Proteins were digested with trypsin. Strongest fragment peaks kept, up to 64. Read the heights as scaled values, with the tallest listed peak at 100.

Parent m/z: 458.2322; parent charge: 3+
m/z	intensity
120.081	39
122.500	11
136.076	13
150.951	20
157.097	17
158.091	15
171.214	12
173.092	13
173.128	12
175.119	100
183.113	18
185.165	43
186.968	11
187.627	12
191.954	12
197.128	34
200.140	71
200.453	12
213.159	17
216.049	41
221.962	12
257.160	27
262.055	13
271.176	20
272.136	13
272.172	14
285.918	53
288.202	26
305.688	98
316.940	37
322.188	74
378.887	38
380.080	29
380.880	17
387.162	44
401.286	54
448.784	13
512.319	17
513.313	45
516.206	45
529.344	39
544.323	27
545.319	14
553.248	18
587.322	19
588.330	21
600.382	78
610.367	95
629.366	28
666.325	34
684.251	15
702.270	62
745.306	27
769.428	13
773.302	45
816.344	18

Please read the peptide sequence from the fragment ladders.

A neutral mass of 1371.675 Da follows from the precursor at m/z 458.2322 with charge 3+.

y series, read from the C-terminus, beginning at water plus a proton (19.018):
y1 175.119: +156.101 = R
y2 288.202: +113.083 = L/I
y3 401.286: +113.084 = L/I
y4 529.344: +128.058 = Q
y5 600.382: +71.038 = A
Delta (MH+ - last y): 772.30 = residues left unassigned

Series: b; read from: N-terminus; start: a proton (1.007):
b2 272.136: +271.129 = a gap that could be D + R
b3 387.162: +115.026 = D
b4 516.206: +129.044 = E
b(n) 702.270: +186.064 = a gap that could be W, or A + D, or E + G
b(n) 773.302: +71.032 = A

Putting the steps together: (271.129 Da)DE(186.064 Da)AAQLLR. This is not a full sequence. L stands for leucine or isoleucine, which have the same mass.

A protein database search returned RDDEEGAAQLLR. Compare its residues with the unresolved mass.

271.129: RD, 271.128 by calculation
186.064: EG, 186.064 by calculation
Total: 1371.674 Da calculated, 1371.675 Da from the precursor.

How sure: confident
Interpreted peaks: 158.09 (y1-NH3); 175.12 (y1); 271.18 (y2-NH3); 272.14 (b2); 288.20 (y2); 387.16 (b3); 401.29 (y3); 512.32 (y4-NH3); 516.21 (b4); 529.34 (y4); 600.38 (y5); 684.25 (b6-H2O); 702.27 (b6); 745.31 (a7); 773.30 (b7)